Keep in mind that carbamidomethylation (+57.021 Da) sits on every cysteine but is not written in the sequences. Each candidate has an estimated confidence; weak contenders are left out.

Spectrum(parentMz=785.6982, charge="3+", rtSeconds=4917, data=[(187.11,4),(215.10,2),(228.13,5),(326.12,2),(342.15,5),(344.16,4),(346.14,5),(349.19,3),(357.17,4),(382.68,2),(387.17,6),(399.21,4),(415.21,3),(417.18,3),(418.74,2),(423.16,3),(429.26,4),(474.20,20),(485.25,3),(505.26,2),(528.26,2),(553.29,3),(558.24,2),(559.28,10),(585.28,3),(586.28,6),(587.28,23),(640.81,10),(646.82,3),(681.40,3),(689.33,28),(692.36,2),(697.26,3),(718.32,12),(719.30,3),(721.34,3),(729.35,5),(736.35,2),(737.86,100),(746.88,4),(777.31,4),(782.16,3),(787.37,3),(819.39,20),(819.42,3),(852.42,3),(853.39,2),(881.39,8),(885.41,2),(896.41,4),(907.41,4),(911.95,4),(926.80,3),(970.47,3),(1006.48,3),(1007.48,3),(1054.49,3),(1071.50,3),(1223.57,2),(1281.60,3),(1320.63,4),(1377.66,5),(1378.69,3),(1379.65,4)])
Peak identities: 342.15: y2, 721.34: y5, 907.41: y7, 640.81: y10++, 1377.66: y11, 689.33: y11++, 737.86: y12++, 819.39: y13++, 215.10: b2, 346.14: b3, 417.18: b4, 474.20: b5, 587.28: b6, 718.32: b7, 881.39: b8, 1007.48: b18++, 187.11: a2, 559.28: a6, 853.39: a8
Candidates:
1. DVMAGLMYPPPLYDAHELWH, near certain, 99%
Theoretical neutral mass: 2354.0864 Da | Precursor error: -5.8 ppm | Intensity explained: 65% | Bonds covered: 12 of 19 | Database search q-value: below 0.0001 | Protein match: Annexin A10 (ANXA10, Q9UJ72) | Location: 81-100 | Termini: one end was not made by the enzyme

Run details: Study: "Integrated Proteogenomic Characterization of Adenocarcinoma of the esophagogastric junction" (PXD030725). Organism(s): Homo sapiens. The sample: material: esophagogastric junction tissue. Digestion of the proteins employed trypsin. Measured on autoflex.